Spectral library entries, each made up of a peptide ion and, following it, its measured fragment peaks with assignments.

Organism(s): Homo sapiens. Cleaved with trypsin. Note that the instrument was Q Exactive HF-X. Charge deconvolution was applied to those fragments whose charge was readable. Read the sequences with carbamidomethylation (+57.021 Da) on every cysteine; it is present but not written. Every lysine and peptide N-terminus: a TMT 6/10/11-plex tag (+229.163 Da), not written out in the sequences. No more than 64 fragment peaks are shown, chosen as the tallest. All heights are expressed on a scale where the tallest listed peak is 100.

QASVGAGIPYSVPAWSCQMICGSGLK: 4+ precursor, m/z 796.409
101.071  13 <imm. Q>
110.071  10
120.081  14
133.043  7 <imm. C(cam)>
136.076  13 <imm. Y>
143.118  7
159.092  15 <imm. W>
169.097  7
175.119  15
183.149  9
211.144  15
213.538  14
230.170  31 <cleaved tag>
233.129  14
242.150  6 <AGI internal>
261.124  14
262.151  11
296.161  9
330.145  39 <PYS-H2O internal>
343.143  30
348.155  17 <PYS internal>
353.182  19
355.176  8 <PAW internal>
362.203  9
366.141  10
371.138  24
376.276  45 <y1>
429.214  9
429.266  7 <b2>
489.360  17 <y2>
499.197  11
504.278  9
516.298  9 <b3>
546.382  21 <y3>
615.366  11 <b4>
633.414  10 <y4>
662.260  11
672.388  17 <b5>
690.363  8
690.436  26 <y5>
706.435  10
730.299  8 <PAWSCQ internal>
743.425  17 <b6>
771.437  27
800.447  100 <b7>
818.420  9
850.466  42 <y6>
885.538  12 <a8>
913.532  56 <b8>
930.500  8
931.502  12
963.551  14 <y7>
1093.564  22
1171.581  10
1266.638  7
1428.752  6
1574.875  12
1592.890  34
1633.821  10
1834.889  10
1851.913  6
1962.946  28
2487.404  14
2558.442  18
Assignment confidence: 99%

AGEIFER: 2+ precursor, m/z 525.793
101.071  6
102.055  7 <imm. E>
110.071  52
112.087  8 <imm. R-NH3>
112.112  4
113.115  6
115.087  7
116.071  7
120.081  23 <imm. F>
136.076  9
157.133  3
158.093  11 <y1-NH3>
173.150  6
175.119  62 <y1>
175.156  5
186.153  4
188.160  6
209.104  3
213.488  12
213.497  9
227.103  3
229.167  3
230.170  92 <cleaved tag>
248.181  7
252.109  6
269.125  4
288.203  4
304.162  4 <y2>
315.260  5
323.146  3
331.218  9
343.255  6
359.213  13
376.276  39
386.260  4
396.784  3
444.303  4
447.314  3
473.328  4
487.272  34 <b3>
489.360  6
530.351  4
560.399  5
564.315  4 <y4>
572.361  12 <a4>
600.356  31 <b4>
608.365  4
675.369  9
692.376  10
708.397  5
719.431  3 <a5>
734.401  6
747.424  12 <b5>
763.403  4
821.416  3
877.521  5
892.450  10
892.521  18
894.456  43
894.525  15
895.531  34
1032.637  13
1050.580  75 <prec>
1050.650  100
Assignment confidence: 85%

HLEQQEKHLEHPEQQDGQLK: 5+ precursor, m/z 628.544
101.071  14 <imm. Q>
110.071  13 <imm. H>
178.053  3
186.087  3 <GQ internal>
197.128  4
199.108  4 <PE-CO internal>
210.025  3
227.102  8 <PE internal>
230.170  17 <cleaved tag>
240.098  4
300.207  4
355.161  9 <PEQ internal>
367.229  8 <b1>
376.276  75 <y1>
480.289  5
480.314  4 <b2>
489.360  55 <y2>
598.246  4 <PEQQD internal>
600.394  6 <y3-NH3>
609.356  10 <b3>
657.414  8 <y4-NH3>
674.441  8 <y4>
737.415  5 <b4>
772.441  3 <y5-NH3>
789.468  3 <y5>
885.592  4
960.574  10
970.682  3
998.676  6
1161.743  3
1290.784  5
1351.775  14 <b7>
1460.839  10 <a8>
1488.834  23 <b8>
1573.927  5 <a9>
1601.918  15 <b9>
1661.999  12
1666.005  5
1702.964  7 <a10>
1709.890  5
1727.903  27
1730.961  67 <b10>
1820.126  100
1823.018  5
1840.024  49 <a11>
1868.019  82 <b11>
1884.028  82
1884.126  29
1965.074  6 <b12>
2066.119  25 <a13>
2094.115  48 <b13>
2111.141  9
2194.183  7 <a14>
2222.173  32 <b14>
2239.199  7
2350.232  9 <b15>
2447.235  4 <b16-H2O>
2465.256  14 <b16>
2465.655  6
2504.262  8 <b17-H2O>
2511.476  13
2522.286  16 <b17>
2539.308  5
2650.334  5 <b18>
Assignment confidence: 99%

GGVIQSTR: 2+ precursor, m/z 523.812
101.071  5 <imm. Q>
102.055  14
110.071  19
112.087  12 <imm. R-NH3>
115.087  6
116.071  8
147.076  6
157.061  6
157.109  4 <y1-H2O>
158.093  23 <y1-NH3>
159.092  3
175.071  5
175.119  76 <y1>
188.160  4
213.522  10
217.082  3
229.129  5
230.170  32 <cleaved tag>
246.156  4
258.157  4 <y2-H2O>
259.140  6 <y2-NH3>
276.167  4 <y2>
286.104  10
287.193  5 <b1>
300.167  4
304.114  4
317.193  14
344.213  5 <b2>
346.172  4 <y3-NH3>
376.276  5
415.286  6 <a3>
443.282  31 <b3>
489.251  23
498.314  5
515.278  3
515.342  6
533.304  6
556.366  22 <b4>
559.321  22
602.335  11
627.357  8
630.368  4
684.424  12 <b5>
703.380  4
726.428  5
731.377  24
743.453  8
759.410  5
771.458  3 <b6>
802.414  9
817.453  6
818.402  5
855.469  4
888.489  20
889.433  13
890.490  11
891.438  6
891.496  24
892.444  14
893.534  4
959.527  4
1028.606  6
1046.563  91
1046.614  100 <prec>
Assignment confidence: 99%

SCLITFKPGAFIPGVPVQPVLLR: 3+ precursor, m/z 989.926
101.071  4 <imm. Q>
136.076  7
155.082  8 <PG internal>
169.134  7 <VP-CO internal>
175.119  17 <y1>
197.129  7 <VP internal>
213.291  17
230.170  44 <cleaved tag>
254.150  4 <PGV internal>
274.188  4
317.202  6 <b1>
325.187  9 <PVQ internal>
373.188  4 <PGAF internal>
376.276  5
477.233  7 <b2>
501.300  7
547.284  15
580.382  4 <y5-NH3>
590.318  14 <b3>
597.409  9 <y5>
703.401  18 <b4>
790.371  4
804.449  9 <b5>
877.481  14
891.453  9
921.590  30 <y8>
951.518  5 <b6>
968.544  7
972.619  14
976.543  6
992.493  6
1004.537  14
1077.678  5 <y10>
1103.571  12
1117.623  4
1152.654  13
1174.644  13
1174.732  99 <y11>
1216.656  5
1280.782  18 <a7>
1287.818  10 <y12>
1308.777  66 <b7>
1415.788  5
1434.884  7 <y13>
1437.746  7
1462.853  13 <b9>
1505.895  20 <a10>
1530.813  11
1533.891  41 <b10>
1587.830  6
1652.963  30 <a11>
1659.995  50 <y16>
1680.958  75 <b11>
1723.905  5
1750.899  5
1766.046  18 <a12>
1794.042  51 <b12>
1836.977  13
1948.115  13 <b14>
2037.095  6
2047.185  15 <b15>
2265.375  9 <y19>
2811.638  26
2967.772  100 <prec>
Assignment confidence: 99%

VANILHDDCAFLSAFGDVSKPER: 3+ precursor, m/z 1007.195
110.071  21 <imm. H>
120.081  5 <imm. F>
175.119  18 <y1>
176.159  3
230.170  40 <cleaved tag>
253.093  6 <HD internal>
301.243  11 <a1>
329.238  16 <b1>
368.120  6 <HDD internal>
376.275  4
384.187  3 <y3-NH3>
400.276  10 <b2>
401.214  19 <y3>
423.254  3 <y5²⁺>
486.323  3 <a3>
514.319  31 <b3>
528.149  3 <HDDC internal>
599.188  3
599.408  10 <a4>
627.403  42 <b4>
667.863  4 <y10²⁺>
675.425  10
740.487  48 <b5>
845.506  7 <y5>
877.545  19 <b6>
908.474  3
944.573  64 <y6>
992.574  29 <b7>
998.548  5
1059.603  3 <y7>
1099.592  4 <y8-NH3>
1107.599  56 <b8>
1116.622  23 <y8>
1124.624  6
1176.622  25
1239.636  38 <a9>
1246.654  4 <y9-NH3>
1247.658  40
1263.691  29 <y9>
1267.631  63 <b9>
1310.669  12 <a10>
1334.725  20 <y10>
1338.668  84 <b10>
1346.164  4 <y22²⁺>
1421.758  48 <y11>
1434.217  3
1457.740  28 <a11>
1485.736  36 <b11>
1534.841  26 <y12>
1598.821  10 <b12>
1667.843  17 <b13-H2O>
1681.907  15 <y13>
1685.847  3 <b13>
1738.869  3 <b14-H2O>
1752.931  3
1912.980  8 <y15>
2028.003  8 <y16>
2143.022  6 <y17>
2280.088  14 <y18>
2393.176  7 <y19>
2845.432  11
2863.446  33
3001.548  12
3019.571  100 <prec>
Assignment confidence: 99%